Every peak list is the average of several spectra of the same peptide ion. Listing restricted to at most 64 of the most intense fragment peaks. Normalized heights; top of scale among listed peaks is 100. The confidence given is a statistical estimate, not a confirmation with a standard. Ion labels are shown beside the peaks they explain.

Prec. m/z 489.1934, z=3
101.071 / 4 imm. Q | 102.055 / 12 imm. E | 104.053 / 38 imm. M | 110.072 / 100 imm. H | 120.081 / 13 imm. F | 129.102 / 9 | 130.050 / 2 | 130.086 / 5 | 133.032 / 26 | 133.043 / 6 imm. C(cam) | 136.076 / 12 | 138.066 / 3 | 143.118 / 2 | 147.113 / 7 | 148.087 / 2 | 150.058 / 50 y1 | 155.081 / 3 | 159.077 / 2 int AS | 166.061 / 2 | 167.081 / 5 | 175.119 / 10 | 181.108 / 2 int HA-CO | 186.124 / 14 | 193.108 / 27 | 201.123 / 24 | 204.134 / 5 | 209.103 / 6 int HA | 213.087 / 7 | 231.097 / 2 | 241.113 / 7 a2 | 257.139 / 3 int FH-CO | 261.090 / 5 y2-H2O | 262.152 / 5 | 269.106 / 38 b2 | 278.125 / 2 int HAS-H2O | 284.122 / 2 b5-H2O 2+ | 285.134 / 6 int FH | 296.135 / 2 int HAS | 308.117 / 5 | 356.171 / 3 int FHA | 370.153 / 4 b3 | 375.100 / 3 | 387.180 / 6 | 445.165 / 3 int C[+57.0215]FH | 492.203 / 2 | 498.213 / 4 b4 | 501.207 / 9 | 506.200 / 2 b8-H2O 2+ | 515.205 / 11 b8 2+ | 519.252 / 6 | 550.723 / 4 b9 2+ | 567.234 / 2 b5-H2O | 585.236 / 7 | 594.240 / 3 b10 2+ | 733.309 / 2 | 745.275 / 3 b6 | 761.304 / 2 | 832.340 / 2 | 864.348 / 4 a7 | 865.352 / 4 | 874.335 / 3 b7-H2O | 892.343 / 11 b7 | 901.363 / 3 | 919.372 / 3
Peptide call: HMTQSC[+57.0215]FHASEM
Probability: 99%
Theoretical neutral mass: 1464.5584 Da | Intensity explained: 61% | Order not shown by the fragments: H1-M2, S5-C6

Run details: Biological source: Escherichia coli. MS/MS fragmentation: HCD.